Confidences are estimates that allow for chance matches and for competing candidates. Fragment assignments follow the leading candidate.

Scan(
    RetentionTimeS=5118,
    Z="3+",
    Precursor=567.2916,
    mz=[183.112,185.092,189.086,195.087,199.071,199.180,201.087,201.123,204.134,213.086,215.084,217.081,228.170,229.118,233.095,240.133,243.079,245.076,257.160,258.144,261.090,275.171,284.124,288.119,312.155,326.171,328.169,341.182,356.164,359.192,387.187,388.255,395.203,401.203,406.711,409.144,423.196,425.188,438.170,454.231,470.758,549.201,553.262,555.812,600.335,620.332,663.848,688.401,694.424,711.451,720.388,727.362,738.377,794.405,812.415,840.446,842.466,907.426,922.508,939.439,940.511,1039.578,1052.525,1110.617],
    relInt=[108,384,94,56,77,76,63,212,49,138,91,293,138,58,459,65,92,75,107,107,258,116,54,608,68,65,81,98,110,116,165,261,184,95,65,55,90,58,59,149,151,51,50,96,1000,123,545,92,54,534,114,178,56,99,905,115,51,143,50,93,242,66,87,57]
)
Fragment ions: 183.11 is int IS-H2O, 185.09 is int PD-CO, 189.09 is int SE-CO, 199.07 is int SE-H2O, 201.09 is int EA, 201.12 is int IS, 213.09 is int PD, 217.08 is int SE, 228.17 is int VK, 229.12 is int DL, 233.10 is a2, 243.08 is b2-H2O, 257.16 is y2-H2O, 258.14 is y2-NH3, 261.09 is b2, 275.17 is y2, 288.12 is int SEA, 326.17 is int PDL, 341.18 is int KPD, 356.16 is b3-H2O, 387.19 is int SEAV, 388.26 is y3, 401.20 is int ISEA, 406.71 is y7(2+), 454.23 is int PDLQ, 470.76 is y8(2+), 555.81 is y10(2+), 600.34 is y5, 620.33 is y11(2+), 663.85 is y12(2+), 720.39 is y13(2+), 794.41 is y7-H2O, 812.42 is y7, 922.51 is y8-H2O, 940.51 is y8, 1039.58 is y9, 1110.62 is y10
Best candidate: EMISEAVKPDPDLQK, probability 99%
Mods: none | Molecular formula: C73H122N18O26S | Theoretical neutral mass: 1698.8498 Da | Precursor error: +1.8 ppm | Share of listed intensity explained: 74% | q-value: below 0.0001 | From protein: Periplasmic heavy metal sensor (CT0276, Q8KFP6) | Residues the ladder does not order: E1-M2, P9-D10, P11-D12, Q14-K15

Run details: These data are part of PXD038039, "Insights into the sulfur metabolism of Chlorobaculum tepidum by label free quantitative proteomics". Origin (species): Chlorobaculum tepidum TLS. Sample conditions: material: whole cell lysate; time: 40 hours post incubation. The digesting enzyme was trypsin. Spectra were acquired by HCD fragmentation.